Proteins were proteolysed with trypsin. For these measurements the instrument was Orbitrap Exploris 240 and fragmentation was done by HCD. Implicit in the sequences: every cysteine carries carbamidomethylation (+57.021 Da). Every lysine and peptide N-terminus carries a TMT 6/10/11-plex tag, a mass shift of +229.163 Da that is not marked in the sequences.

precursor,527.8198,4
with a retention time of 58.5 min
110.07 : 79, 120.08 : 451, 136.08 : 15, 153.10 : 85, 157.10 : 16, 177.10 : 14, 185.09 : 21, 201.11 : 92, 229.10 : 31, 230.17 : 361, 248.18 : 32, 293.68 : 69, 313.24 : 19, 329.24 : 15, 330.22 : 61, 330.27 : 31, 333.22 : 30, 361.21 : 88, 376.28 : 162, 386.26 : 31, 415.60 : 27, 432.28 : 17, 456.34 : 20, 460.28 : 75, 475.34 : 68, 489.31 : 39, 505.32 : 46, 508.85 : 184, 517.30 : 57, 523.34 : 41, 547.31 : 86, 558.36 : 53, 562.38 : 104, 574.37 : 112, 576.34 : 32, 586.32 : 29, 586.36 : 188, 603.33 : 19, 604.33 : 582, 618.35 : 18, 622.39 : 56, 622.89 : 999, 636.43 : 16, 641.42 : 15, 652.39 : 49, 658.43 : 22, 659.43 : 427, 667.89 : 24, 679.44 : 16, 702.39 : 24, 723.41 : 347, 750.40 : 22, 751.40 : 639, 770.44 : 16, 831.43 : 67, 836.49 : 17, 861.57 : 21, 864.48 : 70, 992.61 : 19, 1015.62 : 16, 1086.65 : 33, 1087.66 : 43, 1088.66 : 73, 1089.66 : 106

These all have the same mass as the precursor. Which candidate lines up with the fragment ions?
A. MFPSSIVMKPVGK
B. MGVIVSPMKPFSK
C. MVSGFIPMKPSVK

Answer: C
b and y ions matched in the spectrum: 2 for A, 3 for B and 16 for C.

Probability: 99%
Matched peaks:
mz,ion
376.28,y1+
475.34,y2+
562.38,y3+
659.43,y4+
330.22,y4++
508.85,y5++
574.37,y6++
622.89,y7++
415.60,y7+++
679.44,y8++
361.21,b1+
460.28,b2+
547.31,b3+
604.33,b4+
751.40,b5+
864.48,b6+
641.42,y4-H2O+
586.32,b4-H2O+
333.22,a1+
432.28,a2+
576.34,a4+
723.41,a5+
836.49,a6+
157.10,internal PS-CO
185.09,internal PS
201.11,internal PM-CO
229.10,internal PM
489.31,internal MK
586.36,internal PMK
770.44,internal PMKPS
120.08,imm(F)
230.17,tag ion